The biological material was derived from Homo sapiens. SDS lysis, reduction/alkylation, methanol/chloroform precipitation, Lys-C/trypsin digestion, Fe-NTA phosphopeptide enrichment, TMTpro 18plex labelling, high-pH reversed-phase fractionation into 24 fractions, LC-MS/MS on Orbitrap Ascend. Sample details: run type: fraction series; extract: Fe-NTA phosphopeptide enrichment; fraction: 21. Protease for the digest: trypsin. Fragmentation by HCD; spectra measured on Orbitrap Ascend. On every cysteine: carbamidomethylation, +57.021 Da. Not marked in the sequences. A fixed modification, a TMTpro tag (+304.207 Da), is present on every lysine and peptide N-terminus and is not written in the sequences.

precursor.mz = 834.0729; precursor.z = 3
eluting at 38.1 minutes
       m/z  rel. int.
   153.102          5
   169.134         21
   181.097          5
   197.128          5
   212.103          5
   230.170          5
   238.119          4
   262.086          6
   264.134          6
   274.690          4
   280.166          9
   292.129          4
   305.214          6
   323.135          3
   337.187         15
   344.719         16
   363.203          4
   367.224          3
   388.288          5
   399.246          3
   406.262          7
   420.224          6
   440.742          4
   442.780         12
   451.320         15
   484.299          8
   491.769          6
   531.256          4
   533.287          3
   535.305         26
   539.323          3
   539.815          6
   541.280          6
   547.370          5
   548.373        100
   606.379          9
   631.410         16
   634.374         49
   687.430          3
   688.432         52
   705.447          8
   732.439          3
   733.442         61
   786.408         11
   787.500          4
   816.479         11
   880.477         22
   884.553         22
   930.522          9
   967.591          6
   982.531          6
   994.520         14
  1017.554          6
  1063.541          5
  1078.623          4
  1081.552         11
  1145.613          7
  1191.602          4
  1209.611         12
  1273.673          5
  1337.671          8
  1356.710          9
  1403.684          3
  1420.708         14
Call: TEVVM[+15.9949]NSQQT[+79.9663]PVGT[+79.9663]PK
How sure: confident
Other contenders: none
PTMs: oxidation on M5, phosphorylation on T10 and phosphorylation on T14
Elemental formula: C88[13C]14H174N22[15N]4O39P2S
Calculated mass: 2499.1979 Da
Precursor error: -0.4 ppm
Share of listed intensity explained: 80%
From protein: Paralemmin-1 (PALM, O75781)
Protein positions: 132-147
Residues whose order the peaks leave open: P11-V12, G13-T14
Peak identities: 548.373: y2, 733.442: b4, 688.432: y4-H3PO4, 634.374: b3, 535.305: b2, 884.553: y6-H3PO4, 880.477: b5, 169.134: int PV-CO, 344.719: y4-H3PO4++, 631.410: y3-H3PO4, 451.320: y1, 994.520: b6, 1420.708: b10-H3PO4, 442.780: y6-H3PO4++, 1209.611: b8, 786.408: y4, 1081.552: b7, 816.479: b5-CH4SO, 606.379: a3, 930.522: b6-CH4SO, 1337.671: b9, 705.447: a4, 1145.613: b8-CH4SO, 406.262: b1, 305.214: whole tag, 491.769: y6++, 1017.554: b7-CH4SO, 262.086: int M[+15.9949]N, 982.531: y6, 1273.673: b9-CH4SO, 197.128: int PV, 1063.541: b7-H2O, 787.500: y5-H3PO4, 1191.602: b8-H2O, 274.690: y2++, 533.287: y7-H3PO4++